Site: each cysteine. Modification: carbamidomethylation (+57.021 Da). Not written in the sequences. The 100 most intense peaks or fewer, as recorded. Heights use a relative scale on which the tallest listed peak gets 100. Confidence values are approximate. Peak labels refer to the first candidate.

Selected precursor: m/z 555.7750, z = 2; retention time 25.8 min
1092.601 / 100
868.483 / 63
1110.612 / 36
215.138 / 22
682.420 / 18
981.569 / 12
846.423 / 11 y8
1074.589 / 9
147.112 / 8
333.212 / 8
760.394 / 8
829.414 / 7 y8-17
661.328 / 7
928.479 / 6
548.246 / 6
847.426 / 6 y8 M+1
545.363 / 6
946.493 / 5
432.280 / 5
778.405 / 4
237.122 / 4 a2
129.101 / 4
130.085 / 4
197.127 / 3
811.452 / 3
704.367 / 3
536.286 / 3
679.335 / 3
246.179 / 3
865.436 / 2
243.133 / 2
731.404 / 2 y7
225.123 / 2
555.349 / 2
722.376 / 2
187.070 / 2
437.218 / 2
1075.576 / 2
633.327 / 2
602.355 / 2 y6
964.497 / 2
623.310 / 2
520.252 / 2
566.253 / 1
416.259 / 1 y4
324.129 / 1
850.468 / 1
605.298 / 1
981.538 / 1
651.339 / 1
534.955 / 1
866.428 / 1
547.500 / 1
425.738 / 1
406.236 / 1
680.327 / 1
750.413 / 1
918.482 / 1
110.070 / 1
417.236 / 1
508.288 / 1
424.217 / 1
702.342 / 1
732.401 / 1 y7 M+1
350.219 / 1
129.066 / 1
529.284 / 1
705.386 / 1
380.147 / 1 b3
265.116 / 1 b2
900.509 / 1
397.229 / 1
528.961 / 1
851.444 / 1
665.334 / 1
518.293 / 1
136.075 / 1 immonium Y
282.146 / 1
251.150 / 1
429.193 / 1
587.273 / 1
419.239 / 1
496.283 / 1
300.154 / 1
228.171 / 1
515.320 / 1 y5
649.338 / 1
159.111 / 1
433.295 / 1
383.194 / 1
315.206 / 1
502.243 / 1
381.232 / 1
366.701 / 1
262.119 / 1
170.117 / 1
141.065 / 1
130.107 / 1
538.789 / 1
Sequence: TYDESVGLAR (90%)
Mods: none | Molecular formula: C47H75N13O18 | Matched intensity: 8% | Backbone bonds with an ion: 5 of 9 | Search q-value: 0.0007 | Protein's organism: Drosophila melanogaster | Neutral mass: 1109.535 Da
Apparently also in the isolation window: EIGEHLVSVK, 2+, precursor 555.81. Ions: y1 (147.112); b2 (243.133); y2 (246.179); b3 (300.154); y3 (333.212); y4 (432.280); y5 (545.363); b5 (566.253); y6 (682.420); b7 (778.405); b8 (865.436); y8 (868.483); y9 (981.569)

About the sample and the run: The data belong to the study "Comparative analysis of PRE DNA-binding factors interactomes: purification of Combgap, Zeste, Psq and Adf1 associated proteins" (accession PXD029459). The origin of the sample is Drosophila melanogaster. The sample: strain: S2 cells; material: nuclear extract; extract: immunoprecipitation eluate. Digestion: trypsin. The mass spectrometer was Orbitrap Fusion Lumos.